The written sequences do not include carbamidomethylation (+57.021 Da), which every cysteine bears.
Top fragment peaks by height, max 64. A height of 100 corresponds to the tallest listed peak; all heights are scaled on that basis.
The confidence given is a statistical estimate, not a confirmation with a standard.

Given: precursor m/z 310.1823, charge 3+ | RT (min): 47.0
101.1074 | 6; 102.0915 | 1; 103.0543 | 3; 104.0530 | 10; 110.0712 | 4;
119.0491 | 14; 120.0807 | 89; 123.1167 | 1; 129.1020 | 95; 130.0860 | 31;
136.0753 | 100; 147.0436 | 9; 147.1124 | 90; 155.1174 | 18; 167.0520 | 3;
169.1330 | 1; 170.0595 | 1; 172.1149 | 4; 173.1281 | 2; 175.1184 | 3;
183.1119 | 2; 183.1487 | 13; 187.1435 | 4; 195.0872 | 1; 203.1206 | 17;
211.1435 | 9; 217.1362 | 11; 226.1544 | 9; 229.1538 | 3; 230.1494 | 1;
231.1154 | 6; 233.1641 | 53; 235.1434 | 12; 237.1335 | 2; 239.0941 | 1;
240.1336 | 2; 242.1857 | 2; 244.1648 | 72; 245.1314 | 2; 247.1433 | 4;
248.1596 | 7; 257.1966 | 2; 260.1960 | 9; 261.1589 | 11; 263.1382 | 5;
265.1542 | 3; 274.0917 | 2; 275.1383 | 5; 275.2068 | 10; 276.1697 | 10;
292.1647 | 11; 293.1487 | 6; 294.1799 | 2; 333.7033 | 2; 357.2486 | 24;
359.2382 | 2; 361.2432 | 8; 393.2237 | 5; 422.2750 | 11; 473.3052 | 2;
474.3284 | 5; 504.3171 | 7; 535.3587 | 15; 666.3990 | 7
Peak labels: 147.1124 y1 +K, 275.2068 y2 +K, 422.2750 y3 +F, 535.3587 y4 +I, 666.3990 y5 +M, 333.7033 y5^2, 263.1382 b2 +YV, 129.1020 y1-18, 130.0860 y1-17, 257.1966 y2-18, 235.1434 a2, 203.1206 int. VM-28, 217.1362 int. MI-28, 231.1154 int. VM, 233.1641 int. IF-28, 245.1314 int. MI, 261.1589 int. IF, 276.1697 int. FK, 101.1074 imm K, 104.0530 imm M, 120.0807 imm F, 136.0753 imm Y
Potential peptides:
1. YVMIFKK, confident, 99%
Modified residues: none; Precursor error: -0.1 ppm; Bond coverage: 5 of 6; Observed mass: 927.525 Da; Order not fixed by the main ion series: Y1-V2

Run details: Sample origin: Homo sapiens. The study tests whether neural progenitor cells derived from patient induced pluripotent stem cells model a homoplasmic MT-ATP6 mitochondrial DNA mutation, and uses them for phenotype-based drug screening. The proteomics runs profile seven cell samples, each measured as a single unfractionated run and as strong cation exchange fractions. Sample conditions: method: strong cation exchange fractionation; extract: strong cation exchange peptide fraction; fraction: SCX fraction X. Protein cleavage by trypsin. Dissociation method: HCD.